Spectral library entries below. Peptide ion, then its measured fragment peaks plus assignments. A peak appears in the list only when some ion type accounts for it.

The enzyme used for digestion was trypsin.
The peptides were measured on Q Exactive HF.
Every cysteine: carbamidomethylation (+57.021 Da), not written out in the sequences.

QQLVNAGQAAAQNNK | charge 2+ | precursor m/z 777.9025
mz: 129.07 relInt: 20 ann: internal-AG
mz: 129.10 relInt: 27 ann: y(1)-H2O
mz: 130.09 relInt: 7 ann: y(1)-NH3
mz: 147.11 relInt: 19 ann: y(1)
mz: 185.16 relInt: 11 ann: internal-LV-CO
mz: 186.09 relInt: 12 ann: internal-NA
mz: 200.10 relInt: 11 ann: internal-QA
mz: 213.16 relInt: 8 ann: internal-LV
mz: 214.12 relInt: 12 ann: internal-VN
mz: 239.11 relInt: 54 ann: b(2)-H2O
mz: 240.10 relInt: 82 ann: b(2)-NH3
mz: 243.11 relInt: 7 ann: internal-QN
mz: 244.13 relInt: 7 ann: y(2)-NH3
mz: 257.12 relInt: 75 ann: b(2)
mz: 261.16 relInt: 24 ann: y(2)
mz: 327.20 relInt: 8 ann: internal-LVN
mz: 328.16 relInt: 9 ann: internal-AGQA
mz: 352.20 relInt: 37 ann: b(3)-H2O
mz: 353.18 relInt: 100 ann: b(3)-NH3
mz: 358.18 relInt: 14 ann: y(3)-NH3
mz: 370.21 relInt: 38 ann: b(3)
mz: 375.20 relInt: 36 ann: y(3)
mz: 451.27 relInt: 21 ann: b(4)-H2O
mz: 452.25 relInt: 20 ann: b(4)-NH3
mz: 485.25 relInt: 16 ann: y(4)-H2O
mz: 486.23 relInt: 27 ann: y(4)-NH3
mz: 503.26 relInt: 24 ann: y(4)
mz: 557.27 relInt: 8 ann: y(5)-NH3
mz: 565.31 relInt: 10 ann: b(5)-H2O
mz: 566.29 relInt: 8 ann: b(5)-NH3
mz: 574.29 relInt: 51 ann: y(5)
mz: 636.34 relInt: 8 ann: b(6)-H2O
mz: 637.33 relInt: 28 ann: b(6)-NH3
mz: 645.33 relInt: 36 ann: y(6)
mz: 716.36 relInt: 37 ann: y(7)
mz: 768.89 relInt: 12 ann: prec-H2O++
mz: 821.42 relInt: 7 ann: b(8)-H2O
mz: 884.42 relInt: 9 ann: y(9)-NH3
mz: 892.46 relInt: 9 ann: b(9)-H2O
mz: 901.45 relInt: 46 ann: y(9)
mz: 963.50 relInt: 8 ann: b(10)-H2O
mz: 972.48 relInt: 27 ann: y(10)
mz: 1034.53 relInt: 7 ann: b(11)-H2O
mz: 1069.50 relInt: 13 ann: y(11)-NH3
mz: 1086.52 relInt: 52 ann: y(11)
mz: 1185.60 relInt: 21 ann: y(12)
mz: 1298.68 relInt: 14 ann: y(13)
Confidence: firm, 99%

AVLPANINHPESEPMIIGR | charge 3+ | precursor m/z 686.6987
mz: 143.12 relInt: 44 ann: a(2)
mz: 171.11 relInt: 52 ann: b(2)
mz: 175.12 relInt: 28 ann: y(1)
mz: 283.14 relInt: 24 ann: internal-PAN
mz: 592.30 relInt: 10 ann: y(16)+++
mz: 647.33 relInt: 22 ann: internal-PANINH
mz: 690.33 relInt: 22 ann: y(12)++
mz: 803.91 relInt: 11 ann: y(14)++
mz: 839.42 relInt: 19 ann: y(15)++
mz: 887.95 relInt: 30 ann: y(16)++
mz: 902.47 relInt: 19 ann: y(8)
mz: 1031.52 relInt: 13 ann: y(9)
mz: 1128.58 relInt: 100 ann: y(10)
mz: 1265.63 relInt: 14 ann: y(11)
Confidence: firm, 99%

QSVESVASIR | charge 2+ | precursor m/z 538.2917
mz: 84.04 relInt: 28 ann: immonium E-H2O
mz: 86.10 relInt: 100 ann: immonium L/I
mz: 101.07 relInt: 24 ann: a(1)
mz: 158.09 relInt: 11 ann: y(1)-NH3
mz: 159.08 relInt: 8 ann: internal-AS
mz: 169.10 relInt: 8 ann: internal-SV-H2O
mz: 171.11 relInt: 7 ann: internal-VA
mz: 173.13 relInt: 35 ann: internal-SI-CO
mz: 175.12 relInt: 46 ann: y(1)
mz: 187.11 relInt: 17 ann: internal-SV
mz: 188.10 relInt: 12 ann: a(2)
mz: 198.09 relInt: 38 ann: b(2)-H2O
mz: 199.07 relInt: 11 ann: b(2)-NH3
mz: 201.12 relInt: 15 ann: internal-SI
mz: 216.10 relInt: 13 ann: b(2)
mz: 217.08 relInt: 9 ann: internal-ES
mz: 297.16 relInt: 11 ann: b(3)-H2O
mz: 298.14 relInt: 16 ann: b(3)-NH3
mz: 375.24 relInt: 17 ann: y(3)
mz: 446.27 relInt: 50 ann: y(4)
mz: 514.21 relInt: 8 ann: b(5)-NH3
mz: 529.28 relInt: 28 ann: prec-H2O++
mz: 545.34 relInt: 29 ann: y(5)
mz: 743.41 relInt: 11 ann: y(7)-H2O
mz: 761.41 relInt: 49 ann: y(7)
mz: 860.48 relInt: 26 ann: y(8)
mz: 947.52 relInt: 11 ann: y(9)
Confidence: firm, 99%

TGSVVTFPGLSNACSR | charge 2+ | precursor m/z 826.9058
mz: 120.08 relInt: 23 ann: immonium F
mz: 143.12 relInt: 8 ann: internal-GL-CO
mz: 159.08 relInt: 8 ann: b(2)
mz: 171.11 relInt: 9 ann: internal-GL
mz: 173.13 relInt: 10 ann: internal-VT-CO
mz: 175.12 relInt: 17 ann: y(1)
mz: 183.11 relInt: 5 ann: internal-VT-H2O
mz: 186.09 relInt: 6 ann: internal-NA
mz: 187.11 relInt: 6 ann: internal-SV
mz: 201.12 relInt: 18 ann: internal-VT
mz: 226.12 relInt: 8 ann: internal-GSV-H2O
mz: 228.10 relInt: 19 ann: b(3)-H2O
mz: 244.13 relInt: 16 ann: internal-GSV
mz: 245.13 relInt: 3 ann: internal-FP
mz: 246.11 relInt: 12 ann: b(3)
mz: 249.12 relInt: 7 ann: internal-TF
mz: 258.14 relInt: 6 ann: internal-GLS
mz: 317.18 relInt: 6 ann: a(4)
mz: 327.17 relInt: 22 ann: b(4)-H2O
mz: 345.17 relInt: 10 ann: b(4)
mz: 481.23 relInt: 6 ann: y(9)++
mz: 694.29 relInt: 7 ann: y(6)
mz: 864.39 relInt: 7 ann: y(8)
mz: 943.44 relInt: 3 ann: y(9)-H2O
mz: 944.43 relInt: 8 ann: y(9)-NH3
mz: 961.45 relInt: 100 ann: y(9)
mz: 1108.52 relInt: 22 ann: y(10)
mz: 1209.56 relInt: 45 ann: y(11)
mz: 1308.64 relInt: 14 ann: y(12)
Confidence: firm, 99%